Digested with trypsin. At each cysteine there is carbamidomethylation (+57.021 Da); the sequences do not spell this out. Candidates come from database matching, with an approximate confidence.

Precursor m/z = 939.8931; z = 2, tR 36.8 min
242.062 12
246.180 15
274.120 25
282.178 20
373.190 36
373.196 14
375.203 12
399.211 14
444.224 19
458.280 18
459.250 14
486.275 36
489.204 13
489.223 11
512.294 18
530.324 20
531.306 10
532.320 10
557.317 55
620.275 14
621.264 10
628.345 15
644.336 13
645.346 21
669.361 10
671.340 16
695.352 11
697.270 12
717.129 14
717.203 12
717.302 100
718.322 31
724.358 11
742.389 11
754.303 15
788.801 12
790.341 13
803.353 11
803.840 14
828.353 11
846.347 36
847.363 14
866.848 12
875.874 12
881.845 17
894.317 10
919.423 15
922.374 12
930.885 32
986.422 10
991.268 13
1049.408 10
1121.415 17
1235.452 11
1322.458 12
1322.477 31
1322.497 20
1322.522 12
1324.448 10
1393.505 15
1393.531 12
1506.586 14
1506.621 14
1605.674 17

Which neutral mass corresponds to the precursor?
Using (m/z − 1.00728) × 2, the mass is 1877.772 Da.

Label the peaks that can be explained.
y2 (246.180); y3 (489.204); y5 (717.302); y6 (846.347); y8 (1121.415); y9 (1235.452); y10 (1322.477); y11 (1393.505); y11(2+) (697.270); y12 (1506.586); y13 (1605.674); y13(2+) (803.353); b2 (274.120); b3 (373.190); b4 (486.275); b5 (557.317); b6 (644.336); a4 (458.280); prec-H2O(2+) (930.885); int CVLA (444.224)

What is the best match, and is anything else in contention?
LCVLASNCDEPMY(+79.97)VK
Certainty: secure, 99%

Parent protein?
Small ribosomal subunit protein eS12 (RPS12, P25398), residues 49 to 63.

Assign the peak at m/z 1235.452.
You are looking at y9 at m/z 1235.452, which corresponds to the last 9 residues (NCDEPMYVK), charge 1+.